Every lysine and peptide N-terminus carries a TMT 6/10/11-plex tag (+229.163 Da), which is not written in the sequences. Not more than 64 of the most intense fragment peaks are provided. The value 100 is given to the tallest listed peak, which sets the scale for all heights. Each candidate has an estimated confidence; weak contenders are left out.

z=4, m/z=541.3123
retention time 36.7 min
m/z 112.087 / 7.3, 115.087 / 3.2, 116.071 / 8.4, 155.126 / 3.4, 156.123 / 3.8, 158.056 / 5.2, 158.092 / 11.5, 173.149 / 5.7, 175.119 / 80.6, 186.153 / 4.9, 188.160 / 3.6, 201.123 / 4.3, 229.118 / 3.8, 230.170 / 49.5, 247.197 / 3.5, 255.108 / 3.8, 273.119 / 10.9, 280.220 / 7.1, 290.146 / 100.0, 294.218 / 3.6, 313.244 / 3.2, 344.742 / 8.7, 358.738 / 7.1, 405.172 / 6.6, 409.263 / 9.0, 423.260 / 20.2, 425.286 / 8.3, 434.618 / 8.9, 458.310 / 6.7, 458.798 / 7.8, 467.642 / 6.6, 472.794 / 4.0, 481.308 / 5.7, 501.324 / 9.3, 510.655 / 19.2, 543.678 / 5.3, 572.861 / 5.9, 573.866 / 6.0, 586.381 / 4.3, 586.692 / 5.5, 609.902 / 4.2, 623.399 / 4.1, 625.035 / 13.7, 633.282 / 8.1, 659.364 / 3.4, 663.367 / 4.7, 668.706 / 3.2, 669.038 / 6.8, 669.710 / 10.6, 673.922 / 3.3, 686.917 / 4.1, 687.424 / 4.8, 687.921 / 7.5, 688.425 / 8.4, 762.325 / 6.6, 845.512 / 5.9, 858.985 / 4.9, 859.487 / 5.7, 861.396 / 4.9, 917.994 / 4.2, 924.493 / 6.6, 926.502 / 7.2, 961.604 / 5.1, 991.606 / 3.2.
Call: KEEVKVEVEDDR (0.99)
Modified residues: only the fixed ones; Monoisotopic mass: 2161.2199 Da; Mass error: +0.1 ppm; Share of listed intensity explained: 64%; Backbone bonds with an ion: 11 of 11
Annotation: imm(R-NH3) (112.087), y1-NH3 (158.092), y1 (175.119), internal EV-CO (201.123), internal EV (229.118), tag ion (230.170), y2-NH3 (273.119), y2 (290.146), b1++ (294.218), b2++ (358.738), y3 (405.172), b3++ (423.260), b5+++ (434.618), b6+++ (467.642), b4++ (472.794), b7+++ (510.655), b8+++ (543.678), internal EVK (586.381), b9+++ (586.692), b10+++ (625.035), y5 (633.282), y9++ (659.364), y6 (762.325), b3 (845.512), y7 (861.396)

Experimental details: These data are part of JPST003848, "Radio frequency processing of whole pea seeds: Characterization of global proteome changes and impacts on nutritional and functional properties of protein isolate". The sample was taken from Lathyrus oleraceus subsp. oleraceus. Sample details: material: seed protein isolate. Cleaved with trypsin. Instrument used: Q Exactive. Fragmentation used: HCD.